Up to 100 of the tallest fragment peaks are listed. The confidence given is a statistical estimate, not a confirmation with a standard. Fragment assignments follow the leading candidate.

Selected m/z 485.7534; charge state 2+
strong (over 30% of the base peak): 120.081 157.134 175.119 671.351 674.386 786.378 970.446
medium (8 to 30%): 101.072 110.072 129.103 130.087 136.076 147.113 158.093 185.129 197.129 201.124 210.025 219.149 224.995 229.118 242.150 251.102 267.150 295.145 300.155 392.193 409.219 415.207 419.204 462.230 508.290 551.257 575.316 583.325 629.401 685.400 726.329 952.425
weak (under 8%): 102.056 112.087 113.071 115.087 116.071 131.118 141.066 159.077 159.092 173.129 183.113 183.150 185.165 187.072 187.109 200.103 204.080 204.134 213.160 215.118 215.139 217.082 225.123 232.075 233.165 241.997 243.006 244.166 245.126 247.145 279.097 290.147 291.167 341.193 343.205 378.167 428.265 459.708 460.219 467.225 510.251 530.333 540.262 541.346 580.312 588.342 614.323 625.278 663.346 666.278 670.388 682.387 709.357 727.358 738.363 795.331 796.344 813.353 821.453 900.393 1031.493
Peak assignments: 175.119 y1 +R; 409.219 y3 +FS; 508.290 y4 +V; 671.351 y5 +Y; 786.378 y6 +D; 185.129 b2 +AL; 300.155 b3 +D; 709.357 b6 +YVF; 158.093 y1-NH3; 245.126 y2-NH3; 392.193 y3-NH3; 157.134 a2; 201.124 int(LD-CO); 219.149 int(VF-CO); 229.118 int(LD); 247.145 int(VF); 251.102 int(DY-CO); 279.097 int(DY); 378.167 int(DYV); 112.087 immonium R-NH3; 120.081 immonium F; 136.076 immonium Y
Peptide call: ALDYVFSR
Chance of being right: 99%
Modified residues: none
Elemental formula: C45H67N11O13
Theoretical neutral mass: 969.4920 Da
Stretches of unproven order: A1-L2

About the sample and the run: This sample is of Trypanosoma brucei origin. The sample: material: cells; time: bloodstream form. Protease: trypsin. Acquisition was done on Q Exactive. Charge deconvolution was applied to those fragments whose charge was readable.